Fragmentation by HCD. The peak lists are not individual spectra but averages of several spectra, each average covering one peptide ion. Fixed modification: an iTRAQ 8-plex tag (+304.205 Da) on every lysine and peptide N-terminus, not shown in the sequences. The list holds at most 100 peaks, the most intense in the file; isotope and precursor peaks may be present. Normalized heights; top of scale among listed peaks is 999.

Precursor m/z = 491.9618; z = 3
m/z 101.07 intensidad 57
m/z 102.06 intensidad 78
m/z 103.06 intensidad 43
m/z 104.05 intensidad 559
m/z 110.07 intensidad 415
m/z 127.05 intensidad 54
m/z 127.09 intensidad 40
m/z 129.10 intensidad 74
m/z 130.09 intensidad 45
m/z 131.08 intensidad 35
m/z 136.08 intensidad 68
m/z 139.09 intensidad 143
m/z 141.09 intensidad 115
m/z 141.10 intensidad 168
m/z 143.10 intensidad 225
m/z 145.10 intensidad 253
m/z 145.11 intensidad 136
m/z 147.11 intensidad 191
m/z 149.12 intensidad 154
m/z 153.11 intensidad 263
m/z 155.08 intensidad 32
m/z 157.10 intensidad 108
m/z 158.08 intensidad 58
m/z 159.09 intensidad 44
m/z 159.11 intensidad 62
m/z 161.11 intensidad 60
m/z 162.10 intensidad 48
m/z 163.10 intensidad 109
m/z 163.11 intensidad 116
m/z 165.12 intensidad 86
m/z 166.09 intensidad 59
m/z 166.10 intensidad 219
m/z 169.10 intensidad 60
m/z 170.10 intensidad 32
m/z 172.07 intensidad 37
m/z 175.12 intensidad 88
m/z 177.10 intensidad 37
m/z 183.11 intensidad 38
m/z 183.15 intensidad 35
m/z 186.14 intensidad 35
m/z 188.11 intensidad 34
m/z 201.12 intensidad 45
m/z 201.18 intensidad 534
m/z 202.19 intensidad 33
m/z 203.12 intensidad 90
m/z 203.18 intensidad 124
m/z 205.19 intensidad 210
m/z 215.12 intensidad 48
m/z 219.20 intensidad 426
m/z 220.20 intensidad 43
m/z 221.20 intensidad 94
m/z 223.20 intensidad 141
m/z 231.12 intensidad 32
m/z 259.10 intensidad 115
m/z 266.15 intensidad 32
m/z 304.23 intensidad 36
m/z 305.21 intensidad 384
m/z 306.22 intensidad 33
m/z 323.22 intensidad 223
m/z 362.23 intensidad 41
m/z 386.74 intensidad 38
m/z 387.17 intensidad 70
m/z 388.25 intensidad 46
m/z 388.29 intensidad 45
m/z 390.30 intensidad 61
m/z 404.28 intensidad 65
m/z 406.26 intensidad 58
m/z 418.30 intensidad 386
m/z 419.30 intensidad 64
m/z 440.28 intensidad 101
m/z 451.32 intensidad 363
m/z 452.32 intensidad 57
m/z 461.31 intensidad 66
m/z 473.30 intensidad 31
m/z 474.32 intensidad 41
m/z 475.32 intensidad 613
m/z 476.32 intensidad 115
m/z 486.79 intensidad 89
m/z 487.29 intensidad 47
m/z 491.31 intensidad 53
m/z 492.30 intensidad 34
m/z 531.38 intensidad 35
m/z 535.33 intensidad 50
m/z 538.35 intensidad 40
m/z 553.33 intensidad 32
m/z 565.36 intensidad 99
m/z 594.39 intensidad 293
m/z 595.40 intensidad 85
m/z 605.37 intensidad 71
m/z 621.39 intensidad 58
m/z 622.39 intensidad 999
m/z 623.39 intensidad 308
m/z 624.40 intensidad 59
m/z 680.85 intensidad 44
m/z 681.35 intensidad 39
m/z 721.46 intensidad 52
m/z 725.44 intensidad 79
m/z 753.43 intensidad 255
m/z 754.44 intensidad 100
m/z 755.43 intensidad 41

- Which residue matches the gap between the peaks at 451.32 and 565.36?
  For a gap of 114.04, the match is asparagine (N), with residue mass 114.04.

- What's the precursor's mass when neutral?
  Computed: 1472.864 Da. Method: (m/z − 1.00728) × 3.

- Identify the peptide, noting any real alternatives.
  IGFMVGNK [0.99]

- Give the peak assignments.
  immonium M: 104.05
whole tag: 305.21
whole tag+i: 306.22
a1: 390.30
b1: 418.30
b1+i: 419.30
y1: 451.32
y1+i: 452.32
b2: 475.32
b2+i: 476.32
y2: 565.36
a3: 594.39
a3+i: 595.40
b3: 622.39
b3+i: 623.39
b3+2i: 624.40
y4: 721.46
a4: 725.44
b4: 753.43
b4+i: 754.44

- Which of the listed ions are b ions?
  b1, b2, b3 and b4.